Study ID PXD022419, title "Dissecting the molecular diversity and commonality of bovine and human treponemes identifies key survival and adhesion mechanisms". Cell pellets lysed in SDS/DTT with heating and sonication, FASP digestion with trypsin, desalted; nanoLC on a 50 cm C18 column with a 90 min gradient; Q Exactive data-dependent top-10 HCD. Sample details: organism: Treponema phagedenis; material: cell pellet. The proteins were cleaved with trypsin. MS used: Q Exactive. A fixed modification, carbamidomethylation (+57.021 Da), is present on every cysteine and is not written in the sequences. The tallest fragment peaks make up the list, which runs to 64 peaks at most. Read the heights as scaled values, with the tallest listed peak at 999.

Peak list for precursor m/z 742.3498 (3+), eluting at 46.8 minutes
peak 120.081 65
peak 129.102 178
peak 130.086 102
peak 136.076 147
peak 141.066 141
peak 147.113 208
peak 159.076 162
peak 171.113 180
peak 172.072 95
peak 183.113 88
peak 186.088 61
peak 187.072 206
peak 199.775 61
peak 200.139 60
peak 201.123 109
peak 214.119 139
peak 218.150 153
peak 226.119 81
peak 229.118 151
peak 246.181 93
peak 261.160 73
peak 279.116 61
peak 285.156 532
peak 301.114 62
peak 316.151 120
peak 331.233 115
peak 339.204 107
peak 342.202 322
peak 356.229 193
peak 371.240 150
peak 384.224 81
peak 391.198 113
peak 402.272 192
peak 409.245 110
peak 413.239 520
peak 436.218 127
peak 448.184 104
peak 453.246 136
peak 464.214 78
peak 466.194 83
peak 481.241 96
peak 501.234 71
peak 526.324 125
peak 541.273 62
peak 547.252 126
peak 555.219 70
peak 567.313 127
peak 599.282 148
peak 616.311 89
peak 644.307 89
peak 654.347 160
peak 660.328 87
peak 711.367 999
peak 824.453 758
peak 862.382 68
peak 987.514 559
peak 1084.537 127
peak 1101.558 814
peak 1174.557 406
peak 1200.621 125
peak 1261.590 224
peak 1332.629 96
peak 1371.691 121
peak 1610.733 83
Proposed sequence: GESDIIFMASPSKEQEEEAK
Estimated confidence: 90%
Modifications: none; Precursor mass error: +3.2 ppm; Intensity explained: 19%; Backbone bonds with an ion: 8 of 19; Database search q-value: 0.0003; Order taken from the database: G1-E2, S3-I6, F7-M8, P11-K13, E14-E18
Marked peaks: 147.113 -> y1, 218.150 -> y2, 862.382 -> y7, 1174.557 -> y10, 1261.590 -> y11, 1332.629 -> y12, 1610.733 -> y14, 187.072 -> b2, 129.102 -> y1-H2O, 130.086 -> y1-NH3, 200.139 -> y2-H2O, 201.123 -> y2-NH3, 159.076 -> a2, 120.081 -> Imm-F
Likely also present: IGNVNYLGSGTYVK, 2+, precursor 742.89. Ions: 171.113 -> b2, 246.181 -> y2, 285.156 -> b3, 384.224 -> b4, 409.245 -> y3, 567.313 -> y5, 654.347 -> y6, 711.367 -> y7, 824.453 -> y8, 987.514 -> y9, 1101.558 -> y10, 1200.621 -> y11, 1371.691 -> y13